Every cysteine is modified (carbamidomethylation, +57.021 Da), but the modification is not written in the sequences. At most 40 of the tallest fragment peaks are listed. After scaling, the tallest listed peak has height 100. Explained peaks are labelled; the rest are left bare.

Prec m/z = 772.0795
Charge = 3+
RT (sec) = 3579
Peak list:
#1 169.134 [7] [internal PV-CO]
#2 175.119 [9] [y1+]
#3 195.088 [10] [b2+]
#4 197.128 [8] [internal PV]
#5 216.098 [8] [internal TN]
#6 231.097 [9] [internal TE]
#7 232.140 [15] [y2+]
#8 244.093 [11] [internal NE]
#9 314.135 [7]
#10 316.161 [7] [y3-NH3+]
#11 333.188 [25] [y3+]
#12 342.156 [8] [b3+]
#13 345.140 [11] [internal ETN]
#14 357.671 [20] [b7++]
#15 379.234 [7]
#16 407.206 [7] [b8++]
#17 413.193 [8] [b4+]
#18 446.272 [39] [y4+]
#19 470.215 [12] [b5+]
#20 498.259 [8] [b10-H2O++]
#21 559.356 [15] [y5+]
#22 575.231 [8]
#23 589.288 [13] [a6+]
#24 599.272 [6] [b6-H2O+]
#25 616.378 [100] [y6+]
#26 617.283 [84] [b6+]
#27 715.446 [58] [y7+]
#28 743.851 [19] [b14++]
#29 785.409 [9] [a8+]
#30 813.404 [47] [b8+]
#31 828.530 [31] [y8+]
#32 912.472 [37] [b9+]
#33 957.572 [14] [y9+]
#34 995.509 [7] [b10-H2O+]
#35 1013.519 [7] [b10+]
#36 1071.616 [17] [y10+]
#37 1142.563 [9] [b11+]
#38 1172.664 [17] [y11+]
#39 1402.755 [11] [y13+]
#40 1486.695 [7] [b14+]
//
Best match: HGFAGFPVVTETNELVGIITGR (confidence 99%)
Monoisotopic mass: 2313.2117 Da; Bonds covered: 20 of 21; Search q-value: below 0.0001; Order not shown by the fragments: H1-G2

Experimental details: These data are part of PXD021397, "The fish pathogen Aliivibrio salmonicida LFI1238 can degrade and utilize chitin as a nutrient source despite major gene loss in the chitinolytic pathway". The origin of the sample is Aliivibrio salmonicida LFI1238. Sample details: strain: LFI1238; medium: minimal medium with 1% beta-chitin as sole carbon source; time: mid-exponential phase. Protease: trypsin. Tandem mass spectra were obtained on Q Exactive by means of HCD fragmentation.